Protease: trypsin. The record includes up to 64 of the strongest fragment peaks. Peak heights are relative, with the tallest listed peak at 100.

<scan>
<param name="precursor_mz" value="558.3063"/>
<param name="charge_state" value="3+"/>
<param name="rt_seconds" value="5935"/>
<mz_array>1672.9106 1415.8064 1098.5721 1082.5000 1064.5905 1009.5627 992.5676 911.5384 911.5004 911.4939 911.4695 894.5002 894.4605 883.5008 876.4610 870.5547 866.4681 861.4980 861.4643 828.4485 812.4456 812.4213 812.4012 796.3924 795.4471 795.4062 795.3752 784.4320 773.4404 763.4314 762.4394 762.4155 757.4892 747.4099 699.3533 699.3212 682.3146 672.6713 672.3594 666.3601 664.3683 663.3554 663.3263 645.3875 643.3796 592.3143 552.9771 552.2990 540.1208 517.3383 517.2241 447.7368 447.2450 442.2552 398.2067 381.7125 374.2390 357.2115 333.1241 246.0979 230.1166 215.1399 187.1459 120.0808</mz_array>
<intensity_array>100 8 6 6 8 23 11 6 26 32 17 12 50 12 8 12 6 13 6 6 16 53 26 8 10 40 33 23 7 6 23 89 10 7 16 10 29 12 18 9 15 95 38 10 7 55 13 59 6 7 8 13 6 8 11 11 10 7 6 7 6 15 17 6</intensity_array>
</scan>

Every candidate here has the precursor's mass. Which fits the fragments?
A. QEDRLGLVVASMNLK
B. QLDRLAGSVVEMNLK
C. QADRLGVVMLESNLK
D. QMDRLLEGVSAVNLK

A, sequence QEDRLGLVVASMNLK.

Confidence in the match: 99%
Marked peaks:
374.2390	y3 +NLK
592.3143	y5 +SM
663.3554	y6 +A
762.4155	y7 +V
381.7125	y7^2+
861.4980	y8 +V
1415.8064	y13
699.3533	b6
812.4213	b7 +L
911.4939	b8 +V
357.2115	y3-17
682.3146	b6-17
795.4062	b7-17
398.2067	b7-17^2+
894.4605	b8-17
447.2450	b8-18^2+
447.7368	b8-17^2+
992.5676	b9-18
1064.5905	b10-17
230.1166	a2
784.4320	a7
883.5008	a8
552.2990	prec-18^3+
1672.9106	prec
333.1241	int. SMN